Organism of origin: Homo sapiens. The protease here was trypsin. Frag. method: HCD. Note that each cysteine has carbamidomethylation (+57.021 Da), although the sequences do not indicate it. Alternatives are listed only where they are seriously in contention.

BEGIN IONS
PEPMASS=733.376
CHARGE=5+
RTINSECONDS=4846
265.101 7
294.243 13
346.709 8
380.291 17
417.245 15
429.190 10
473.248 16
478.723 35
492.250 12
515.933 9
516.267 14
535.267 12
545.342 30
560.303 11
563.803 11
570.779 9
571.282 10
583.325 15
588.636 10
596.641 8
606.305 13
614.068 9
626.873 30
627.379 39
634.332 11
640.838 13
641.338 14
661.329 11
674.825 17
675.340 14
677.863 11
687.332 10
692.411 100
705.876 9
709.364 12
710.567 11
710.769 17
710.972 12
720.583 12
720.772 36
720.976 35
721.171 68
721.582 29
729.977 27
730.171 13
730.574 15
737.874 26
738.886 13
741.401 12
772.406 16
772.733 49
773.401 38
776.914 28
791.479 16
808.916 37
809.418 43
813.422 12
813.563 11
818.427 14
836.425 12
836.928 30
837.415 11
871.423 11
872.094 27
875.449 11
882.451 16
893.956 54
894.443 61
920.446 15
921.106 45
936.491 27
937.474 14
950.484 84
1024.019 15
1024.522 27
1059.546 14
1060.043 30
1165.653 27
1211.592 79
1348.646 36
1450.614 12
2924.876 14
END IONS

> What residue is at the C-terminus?
The residue is arginine (R).

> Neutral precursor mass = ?
3661.844 Da. Working: subtract the proton mass 1.00728 from the m/z, then multiply by 5.

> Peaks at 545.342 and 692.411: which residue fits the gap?
Gap 147.069: phenylalanine (F), residue mass 147.068.

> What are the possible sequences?
DHDRFWVLAAHPNLNLFAAGHDGGM[Oxidation]IVFKLER
Conf.: 99%
Other candidates: n/a

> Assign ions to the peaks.
y3 (417.245); y4 (545.342); y5 (692.411); y5^2 (346.709); y6 (791.479); y10 (1165.653); y10^2 (583.325); y11^2 (640.838); y12^2 (709.364); y12^3 (473.248); y13^2 (737.874); y13^3 (492.250); y14^2 (773.401); y14^3 (515.933); y15^2 (808.916); y16^2 (882.451); y16^3 (588.636); y21^3 (772.406); b6^2 (429.190); b7^2 (478.723); b8^2 (535.267); b9^2 (570.779); b10 (1211.592); b10^2 (606.305); b11 (1348.646); b11^2 (674.825); b14^2 (836.928); b15^2 (893.956); b16^2 (950.484); b17^2 (1024.019); b18^2 (1059.546); b24^3 (871.423); b25^3 (920.446); y13-CH4SO^2 (705.876); y14-CH4SO^2 (741.401); y15-CH4SO^2 (776.914); parent-NH3^5 (729.977); y14^3 M+1 (516.267); b9^2 M+1 (571.282); y11^2 M+1 (641.338); parent-NH3^5 M+1 (730.171); y15^2 M+1 (809.418); b17^2 M+1 (1024.522); b18^2 M+1 (1060.043)

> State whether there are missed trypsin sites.
Missed cleavages: 2; C-terminal to R4 and K29.